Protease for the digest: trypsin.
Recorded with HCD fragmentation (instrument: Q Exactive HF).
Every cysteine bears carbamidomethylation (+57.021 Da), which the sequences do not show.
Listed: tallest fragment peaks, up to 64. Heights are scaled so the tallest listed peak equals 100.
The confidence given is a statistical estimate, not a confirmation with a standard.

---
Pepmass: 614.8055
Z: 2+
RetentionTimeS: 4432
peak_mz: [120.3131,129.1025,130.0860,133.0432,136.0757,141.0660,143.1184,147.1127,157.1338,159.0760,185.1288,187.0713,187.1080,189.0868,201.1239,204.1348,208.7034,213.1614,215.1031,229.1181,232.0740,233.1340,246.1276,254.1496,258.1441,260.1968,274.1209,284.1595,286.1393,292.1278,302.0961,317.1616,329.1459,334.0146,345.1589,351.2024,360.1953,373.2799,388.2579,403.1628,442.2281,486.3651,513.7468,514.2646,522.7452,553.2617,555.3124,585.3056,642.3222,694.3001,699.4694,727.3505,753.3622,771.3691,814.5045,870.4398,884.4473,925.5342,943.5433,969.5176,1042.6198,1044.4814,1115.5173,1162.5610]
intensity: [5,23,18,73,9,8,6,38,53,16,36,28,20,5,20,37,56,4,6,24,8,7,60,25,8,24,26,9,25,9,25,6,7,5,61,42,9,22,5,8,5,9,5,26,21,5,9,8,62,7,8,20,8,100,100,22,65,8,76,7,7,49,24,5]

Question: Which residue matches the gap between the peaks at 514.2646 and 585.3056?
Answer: The peaks are 71.0410 apart, matching alanine (A) with residue mass 71.0371.

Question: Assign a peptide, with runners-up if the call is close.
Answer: LACLEGAYFGK
Confidence in the match: 99%

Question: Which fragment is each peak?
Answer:
mz,ion
129.1025,y1-H2O
130.0860,y1-NH3
133.0432,imm(C(cam))
136.0757,imm(Y)
147.1127,y1
157.1338,a2
159.0760,internal-EG-CO
185.1288,b2
187.0713,internal-EG
187.1080,y2-NH3
204.1348,y2
232.0740,internal-AC
246.1276,internal-CL-CO
274.1209,internal-CL
292.1278,internal-GAY
317.1616,a3
345.1589,b3
351.2024,y3
403.1628,internal-CLE
513.7468,y9-H2O++
514.2646,y4
522.7452,y9++
585.3056,y5
642.3222,y6
753.3622,y7-H2O
771.3691,y7
884.4473,y8
1044.4814,y9
1115.5173,y10

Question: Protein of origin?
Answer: Farnesyl pyrophosphate synthetase (BSQ49_11255, A0A3Q8CTL9, Liquorilactobacillus hordei), residues 182 to 192.

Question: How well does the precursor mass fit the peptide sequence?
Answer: +0.5 ppm, based on a calculated m/z of 614.8052.

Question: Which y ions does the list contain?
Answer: y1, y2, y3, y4, y5, y6, y7, y8, y9 and y10.

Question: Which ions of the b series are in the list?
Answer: b2 and b3.